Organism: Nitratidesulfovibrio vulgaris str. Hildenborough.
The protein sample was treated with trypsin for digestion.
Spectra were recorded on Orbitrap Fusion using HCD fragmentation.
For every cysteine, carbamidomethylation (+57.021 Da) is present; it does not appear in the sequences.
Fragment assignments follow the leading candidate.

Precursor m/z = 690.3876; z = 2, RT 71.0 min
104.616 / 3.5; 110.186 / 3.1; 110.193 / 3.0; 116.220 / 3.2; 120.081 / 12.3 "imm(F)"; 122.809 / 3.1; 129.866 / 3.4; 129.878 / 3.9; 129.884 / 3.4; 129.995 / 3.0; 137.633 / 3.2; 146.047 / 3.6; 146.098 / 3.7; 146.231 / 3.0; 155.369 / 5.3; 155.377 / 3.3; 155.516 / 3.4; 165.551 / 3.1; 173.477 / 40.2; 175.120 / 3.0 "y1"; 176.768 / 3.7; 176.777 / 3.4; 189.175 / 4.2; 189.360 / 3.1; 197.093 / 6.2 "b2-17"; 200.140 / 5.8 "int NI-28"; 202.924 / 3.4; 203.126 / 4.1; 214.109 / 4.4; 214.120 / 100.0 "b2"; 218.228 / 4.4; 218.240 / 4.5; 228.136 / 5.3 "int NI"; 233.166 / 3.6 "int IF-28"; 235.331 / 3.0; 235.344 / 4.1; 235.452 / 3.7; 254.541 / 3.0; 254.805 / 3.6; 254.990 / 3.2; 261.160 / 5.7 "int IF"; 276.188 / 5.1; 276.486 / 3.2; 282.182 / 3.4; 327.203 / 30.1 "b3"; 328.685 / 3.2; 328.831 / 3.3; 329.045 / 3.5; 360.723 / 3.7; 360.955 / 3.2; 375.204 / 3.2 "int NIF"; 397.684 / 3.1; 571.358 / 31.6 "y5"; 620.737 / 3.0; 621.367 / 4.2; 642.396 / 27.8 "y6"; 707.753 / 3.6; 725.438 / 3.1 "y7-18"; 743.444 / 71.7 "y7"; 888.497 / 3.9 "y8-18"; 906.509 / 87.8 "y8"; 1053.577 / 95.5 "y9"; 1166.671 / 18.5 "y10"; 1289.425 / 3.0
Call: VNIFYTAPTVVR - confident
Modifications: none; Formula: C65H102N16O17; Calculated mass: 1378.7609 Da; Share of listed intensity explained: 72%; Bond coverage: 7 of 11; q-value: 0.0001; Protein: Acetyl-coenzyme A synthetase (acsA, Q726Y7); Protein's organism: Nitratidesulfovibrio vulgaris; Neutral mass: 1378.761 Da; Order not fixed by the main ion series: V1-N2, P8-V11